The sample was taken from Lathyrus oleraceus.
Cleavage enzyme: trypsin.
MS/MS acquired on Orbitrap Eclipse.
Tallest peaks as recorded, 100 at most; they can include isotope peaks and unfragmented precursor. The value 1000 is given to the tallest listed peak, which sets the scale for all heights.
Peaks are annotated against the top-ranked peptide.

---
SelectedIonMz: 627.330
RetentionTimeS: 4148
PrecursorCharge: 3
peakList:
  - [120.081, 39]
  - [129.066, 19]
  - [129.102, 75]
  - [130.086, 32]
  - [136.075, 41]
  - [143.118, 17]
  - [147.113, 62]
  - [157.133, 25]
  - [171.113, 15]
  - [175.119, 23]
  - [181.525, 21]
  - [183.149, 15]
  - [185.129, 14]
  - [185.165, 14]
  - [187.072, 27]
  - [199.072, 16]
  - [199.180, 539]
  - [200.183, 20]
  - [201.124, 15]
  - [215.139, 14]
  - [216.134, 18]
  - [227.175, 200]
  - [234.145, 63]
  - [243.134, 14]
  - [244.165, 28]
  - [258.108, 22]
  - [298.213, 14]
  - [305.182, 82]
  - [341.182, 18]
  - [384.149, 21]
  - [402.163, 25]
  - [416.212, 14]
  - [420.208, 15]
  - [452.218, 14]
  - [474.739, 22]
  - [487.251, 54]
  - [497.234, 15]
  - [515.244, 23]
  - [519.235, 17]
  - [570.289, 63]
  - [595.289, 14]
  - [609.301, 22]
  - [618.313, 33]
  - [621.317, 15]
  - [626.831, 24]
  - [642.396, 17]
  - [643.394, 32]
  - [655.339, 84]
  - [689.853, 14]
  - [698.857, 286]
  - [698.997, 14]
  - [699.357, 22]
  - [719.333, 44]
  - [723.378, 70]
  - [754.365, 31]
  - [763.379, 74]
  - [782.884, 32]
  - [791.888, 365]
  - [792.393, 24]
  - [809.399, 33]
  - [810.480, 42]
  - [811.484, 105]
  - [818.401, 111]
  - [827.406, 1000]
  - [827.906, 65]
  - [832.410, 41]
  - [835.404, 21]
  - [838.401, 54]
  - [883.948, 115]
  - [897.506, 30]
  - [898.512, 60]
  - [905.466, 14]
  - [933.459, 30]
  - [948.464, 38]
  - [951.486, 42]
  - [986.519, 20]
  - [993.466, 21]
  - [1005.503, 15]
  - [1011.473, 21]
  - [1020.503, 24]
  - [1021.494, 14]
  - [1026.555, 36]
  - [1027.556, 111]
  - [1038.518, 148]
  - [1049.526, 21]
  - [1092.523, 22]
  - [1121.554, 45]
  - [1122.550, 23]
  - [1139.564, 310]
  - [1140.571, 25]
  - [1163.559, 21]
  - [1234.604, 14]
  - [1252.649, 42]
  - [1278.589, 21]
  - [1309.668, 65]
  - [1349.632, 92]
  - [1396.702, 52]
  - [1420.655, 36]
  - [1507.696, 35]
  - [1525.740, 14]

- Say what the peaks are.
  Imm-F: 120.081
AG internal: 129.066
y1-H2O: 129.102
y1-NH3: 130.086
GI-CO internal: 143.118
y1: 147.113
LA-CO internal: 157.133
GI internal: 171.113
LA internal: 185.129
GE internal: 187.072
a2: 199.180
a2 iso1: 200.183
SI internal: 201.124
IT internal: 215.139
y2-H2O: 216.134
b2: 227.175
y2: 234.145
AGE internal: 258.108
b3: 298.213
y3: 305.182
y4: 420.208
y10++: 570.289
y11-NH3++: 618.313
y12++: 655.339
y13-H2O++: 689.853
y13++: 698.857
y13++ iso1: 699.357
y6: 723.378
y14-H2O++: 754.365
y14++: 763.379
y15-H2O++: 782.884
y15++: 791.888
y15++ iso1: 792.393
y16-H2O++: 818.401
y16++: 827.406
y16++ iso1: 827.906
y7: 838.401
y17++: 883.948
y8: 951.486
y9-H2O: 1020.503
y9-NH3: 1021.494
y9: 1038.518
y10-H2O: 1121.554
y10-H2O iso1: 1122.550
y10: 1139.564
y10 iso1: 1140.571
y11: 1252.649
y12: 1309.668
y13: 1396.702
y14: 1525.740

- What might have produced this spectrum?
  1. LLAGESGITSIDRFDASK	0.99

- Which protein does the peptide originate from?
  3-oxoacyl-[acyl-carrier-protein] synthase I, chloroplastic (KIW84_072307, A0A9D4VL38, Pisum sativum), residues 101 to 118.

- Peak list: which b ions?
  b2 and b3.

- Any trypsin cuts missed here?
  Count: 1. Location: after R13.